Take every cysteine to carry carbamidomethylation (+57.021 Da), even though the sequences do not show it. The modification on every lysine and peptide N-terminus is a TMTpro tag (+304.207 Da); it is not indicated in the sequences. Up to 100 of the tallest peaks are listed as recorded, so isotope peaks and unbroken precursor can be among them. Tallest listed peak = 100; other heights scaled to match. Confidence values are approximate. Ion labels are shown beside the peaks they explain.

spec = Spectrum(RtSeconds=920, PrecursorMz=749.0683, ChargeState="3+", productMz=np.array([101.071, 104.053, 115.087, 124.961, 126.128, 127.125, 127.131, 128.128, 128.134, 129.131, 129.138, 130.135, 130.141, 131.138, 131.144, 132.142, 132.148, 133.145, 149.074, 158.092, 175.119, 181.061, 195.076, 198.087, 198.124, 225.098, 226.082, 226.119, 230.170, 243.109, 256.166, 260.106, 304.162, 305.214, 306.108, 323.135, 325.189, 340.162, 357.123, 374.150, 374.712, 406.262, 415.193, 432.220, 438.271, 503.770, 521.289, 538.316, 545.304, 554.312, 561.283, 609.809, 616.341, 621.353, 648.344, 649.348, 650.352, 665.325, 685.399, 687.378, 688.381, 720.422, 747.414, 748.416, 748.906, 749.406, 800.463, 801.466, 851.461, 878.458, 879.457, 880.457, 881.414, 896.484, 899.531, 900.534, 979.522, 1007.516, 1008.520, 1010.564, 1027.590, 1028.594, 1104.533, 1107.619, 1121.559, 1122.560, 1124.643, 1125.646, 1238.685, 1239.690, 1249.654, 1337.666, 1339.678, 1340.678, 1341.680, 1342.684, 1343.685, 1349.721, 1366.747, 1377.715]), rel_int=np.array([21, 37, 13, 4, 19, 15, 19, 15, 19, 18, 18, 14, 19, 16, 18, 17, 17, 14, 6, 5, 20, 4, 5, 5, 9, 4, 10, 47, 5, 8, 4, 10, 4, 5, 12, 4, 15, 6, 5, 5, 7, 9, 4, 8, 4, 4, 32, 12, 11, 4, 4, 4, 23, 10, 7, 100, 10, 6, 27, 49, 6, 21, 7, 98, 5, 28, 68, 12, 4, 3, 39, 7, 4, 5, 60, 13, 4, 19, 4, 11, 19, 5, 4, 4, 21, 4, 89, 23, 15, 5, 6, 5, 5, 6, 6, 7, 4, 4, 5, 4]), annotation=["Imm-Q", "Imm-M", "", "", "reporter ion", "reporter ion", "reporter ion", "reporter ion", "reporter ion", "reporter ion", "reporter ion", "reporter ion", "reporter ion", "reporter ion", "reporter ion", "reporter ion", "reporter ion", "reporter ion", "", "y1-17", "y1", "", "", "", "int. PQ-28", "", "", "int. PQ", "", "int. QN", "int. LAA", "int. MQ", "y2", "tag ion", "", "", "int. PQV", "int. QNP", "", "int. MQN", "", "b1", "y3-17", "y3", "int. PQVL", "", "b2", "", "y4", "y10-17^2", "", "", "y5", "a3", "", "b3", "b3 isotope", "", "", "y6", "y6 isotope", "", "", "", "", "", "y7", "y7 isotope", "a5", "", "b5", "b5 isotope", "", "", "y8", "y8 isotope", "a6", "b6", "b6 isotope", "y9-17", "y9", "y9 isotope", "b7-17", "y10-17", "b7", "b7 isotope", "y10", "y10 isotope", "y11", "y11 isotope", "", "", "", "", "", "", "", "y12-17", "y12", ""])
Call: TDQVMQNPQVLAALQER (confidence 0.99)
Calculated monoisotopic mass: 2244.1857 Da
Error: -1.2 ppm
Intensity explained: 76%
Cleavages seen: 15 of 16

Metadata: Organism: Mus musculus. The sample: material: hematopoietic progenitor cells; extract: total proteome; mixed genotypes: Csnk1a1 wild type, heterozygous floxed, haploinsufficient, E98V mutant; fraction: 28. Peptides were produced with trypsin as the protease. Fragmentation was carried out by HCD, with Orbitrap Exploris 480 as the instrument.